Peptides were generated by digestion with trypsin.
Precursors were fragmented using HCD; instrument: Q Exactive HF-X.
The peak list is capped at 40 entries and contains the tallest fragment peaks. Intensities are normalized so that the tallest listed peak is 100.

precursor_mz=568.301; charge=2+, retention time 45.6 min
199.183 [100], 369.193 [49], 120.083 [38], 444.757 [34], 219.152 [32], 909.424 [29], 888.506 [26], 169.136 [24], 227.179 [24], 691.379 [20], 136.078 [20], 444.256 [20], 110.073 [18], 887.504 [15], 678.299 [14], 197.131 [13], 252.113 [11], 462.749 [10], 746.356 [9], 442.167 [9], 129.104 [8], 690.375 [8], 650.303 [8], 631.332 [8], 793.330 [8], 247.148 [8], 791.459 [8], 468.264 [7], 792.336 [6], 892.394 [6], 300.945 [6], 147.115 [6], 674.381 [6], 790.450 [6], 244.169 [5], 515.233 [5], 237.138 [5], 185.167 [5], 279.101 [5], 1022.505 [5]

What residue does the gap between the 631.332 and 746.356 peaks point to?
Observed 115.024, residue mass 115.027, matched to aspartate (D).

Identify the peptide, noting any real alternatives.
IIYDYVHNV - firm, 99%

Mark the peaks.
| m/z | ion |
|---|---|
| 110.073 | Imm-H |
| 136.078 | Imm-Y |
| 199.183 | a2 |
| 227.179 | b2 |
| 237.138 | int. VH |
| 252.113 | int. HN |
| 279.101 | int. YD |
| 369.193 | y3 |
| 442.167 | int. YDY |
| 468.264 | y4 |
| 515.233 | int. DYVH |
| 631.332 | y5 |
| 746.356 | y6 |
| 892.394 | y7-NH3 |
| 909.424 | y7 |
| 1022.505 | y8 |

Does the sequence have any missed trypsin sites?
No site was missed.

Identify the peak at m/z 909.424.
The signal at m/z 909.424 corresponds to y7, namely the last 7 residues (YDYVHNV), charge 1+.

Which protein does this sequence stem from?
Uncharacterized protein (BTBSAS_100086, A0A1D2LGU7, Brochothrix thermosphacta), residues 112 to 120.